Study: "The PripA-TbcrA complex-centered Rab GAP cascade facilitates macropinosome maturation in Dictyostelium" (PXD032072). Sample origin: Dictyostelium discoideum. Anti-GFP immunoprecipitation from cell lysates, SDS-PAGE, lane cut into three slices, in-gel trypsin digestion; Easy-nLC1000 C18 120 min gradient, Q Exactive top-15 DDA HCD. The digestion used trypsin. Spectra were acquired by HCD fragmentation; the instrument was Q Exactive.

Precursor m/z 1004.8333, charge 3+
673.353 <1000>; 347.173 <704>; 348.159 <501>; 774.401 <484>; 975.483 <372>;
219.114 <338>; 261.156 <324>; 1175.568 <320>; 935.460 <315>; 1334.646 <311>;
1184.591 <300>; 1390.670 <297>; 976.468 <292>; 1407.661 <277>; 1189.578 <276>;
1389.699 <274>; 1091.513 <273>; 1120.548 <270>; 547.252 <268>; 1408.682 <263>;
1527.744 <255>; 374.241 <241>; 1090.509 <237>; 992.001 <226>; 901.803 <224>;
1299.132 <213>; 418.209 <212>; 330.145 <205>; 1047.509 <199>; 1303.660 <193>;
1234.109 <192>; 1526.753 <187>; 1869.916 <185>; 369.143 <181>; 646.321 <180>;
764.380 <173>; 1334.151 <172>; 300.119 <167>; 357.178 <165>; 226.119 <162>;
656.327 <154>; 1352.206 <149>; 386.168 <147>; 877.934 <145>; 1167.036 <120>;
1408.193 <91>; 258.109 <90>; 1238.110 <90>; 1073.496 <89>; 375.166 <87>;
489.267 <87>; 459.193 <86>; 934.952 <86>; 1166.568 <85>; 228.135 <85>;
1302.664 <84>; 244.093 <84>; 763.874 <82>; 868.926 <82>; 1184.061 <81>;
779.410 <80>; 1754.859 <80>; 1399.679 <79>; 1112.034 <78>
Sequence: AQFAEVQEQLNQ(+0.98)VHSLVDSNTPSDLNK
Confidence: leaning, 80%
Competing matches: AQFAEVQEQLN(+0.98)QVHSLVDSNTPSDLNK [doubtful, 10%]
These differ only in where the modification sits.
Species: Dictyostelium discoideum
Annotation, assuming the first: y6 at 673.35; b3 at 347.17; FAE internal at 348.16; y7 at 774.40; y9 at 975.48; FA internal at 219.11; y2 at 261.16; y21-NH3(2+) at 1175.57; y11 at 1189.58; y13 at 1389.70; y10 isotope at 1091.51; b5 at 547.25; y14 isotope at 1527.74; y3 at 374.24; y10 at 1090.51; b4 at 418.21; b3-NH3 at 330.15; y14 at 1526.75; b6 at 646.32; PSD internal at 300.12; EVQ internal at 357.18; y6-NH3 at 656.33; QEQ internal at 386.17; y16(2+) at 877.93; QE internal at 258.11; y4 at 489.27; y17(2+) at 934.95; VQ internal at 228.14; y12 at 1302.66; NQ(+0.98) internal at 244.09; y14(2+) at 763.87; y16-H2O(2+) at 868.93; y16 at 1754.86